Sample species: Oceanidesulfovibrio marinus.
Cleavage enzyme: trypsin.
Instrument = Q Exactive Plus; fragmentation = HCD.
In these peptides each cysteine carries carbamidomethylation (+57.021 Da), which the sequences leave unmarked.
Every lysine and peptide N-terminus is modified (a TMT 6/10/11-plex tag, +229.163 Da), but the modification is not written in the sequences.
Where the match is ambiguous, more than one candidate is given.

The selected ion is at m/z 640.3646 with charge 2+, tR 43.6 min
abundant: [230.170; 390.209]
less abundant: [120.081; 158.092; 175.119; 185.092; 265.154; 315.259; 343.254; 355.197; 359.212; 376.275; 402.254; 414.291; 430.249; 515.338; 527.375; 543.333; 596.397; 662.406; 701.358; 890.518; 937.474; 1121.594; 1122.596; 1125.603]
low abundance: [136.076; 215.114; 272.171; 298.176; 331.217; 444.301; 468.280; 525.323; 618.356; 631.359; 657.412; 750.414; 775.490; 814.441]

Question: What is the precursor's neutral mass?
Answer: Mass (neutral) 1278.715 Da, computed as (m/z − 1.00728) × 2.

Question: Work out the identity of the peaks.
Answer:
175.119 → y1
390.209 → y4
937.474 → y9
343.254 → b1
444.301 → b2
515.338 → b3
662.406 → b4
775.490 → b5
890.518 → b6
158.092 → y1-NH3
215.114 → y2-NH3
315.259 → a1
631.359 → parent-H2O++
120.081 → imm(F)
230.170 → intact tag

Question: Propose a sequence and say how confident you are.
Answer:
- LTAFLDGTGR: very high